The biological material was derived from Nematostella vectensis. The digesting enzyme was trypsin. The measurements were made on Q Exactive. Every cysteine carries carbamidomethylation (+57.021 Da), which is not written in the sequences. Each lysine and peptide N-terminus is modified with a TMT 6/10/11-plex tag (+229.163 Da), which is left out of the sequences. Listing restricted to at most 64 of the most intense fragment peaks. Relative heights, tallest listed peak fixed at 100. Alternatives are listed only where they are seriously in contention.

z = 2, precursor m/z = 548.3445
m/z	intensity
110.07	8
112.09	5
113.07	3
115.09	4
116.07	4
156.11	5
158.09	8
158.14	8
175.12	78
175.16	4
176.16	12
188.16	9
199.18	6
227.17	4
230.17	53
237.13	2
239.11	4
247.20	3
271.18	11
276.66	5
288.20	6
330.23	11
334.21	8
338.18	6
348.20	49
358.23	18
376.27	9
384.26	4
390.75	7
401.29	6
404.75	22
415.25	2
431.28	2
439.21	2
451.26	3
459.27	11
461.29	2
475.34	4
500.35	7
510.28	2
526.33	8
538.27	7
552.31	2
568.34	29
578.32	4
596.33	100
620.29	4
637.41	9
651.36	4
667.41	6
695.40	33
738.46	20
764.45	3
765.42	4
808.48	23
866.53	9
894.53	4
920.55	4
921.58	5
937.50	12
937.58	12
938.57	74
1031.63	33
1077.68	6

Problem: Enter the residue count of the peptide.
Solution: 7 amino acid residues.

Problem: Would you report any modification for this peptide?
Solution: No, none to report.

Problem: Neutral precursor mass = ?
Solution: 1094.674 Da, where the mass equals 2 times (m/z − 1.00728).

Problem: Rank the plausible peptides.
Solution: QTHVIIR
Certainty: confident, 99%

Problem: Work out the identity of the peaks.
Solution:
596.33	b3
175.12	y1
230.17	whole tag
348.20	b4^2
695.40	b4
568.34	a3
808.48	b5
404.75	b5^2
738.46	y6
358.23	b1
271.18	y2-NH3
330.23	a1
459.27	b2
637.41	y5
110.07	imm(H)
158.09	y1-NH3
500.35	y4
338.18	int. THV
667.41	a4
288.20	y2
401.29	y3
199.18	int. II-CO
112.09	imm(R-NH3)
239.11	int. TH
578.32	b3-H2O
384.26	y3-NH3
227.17	int. II
451.26	int. THVI
237.13	int. HV
461.29	b6^2
431.28	a2

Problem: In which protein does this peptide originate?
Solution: Acid phosphatase (NEMVEDRAFT_v1g239170, A7RLP2), residues 46 to 52.

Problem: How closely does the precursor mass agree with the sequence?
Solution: The theoretical value, m/z 548.3454, yields a relative error of -1.7 ppm.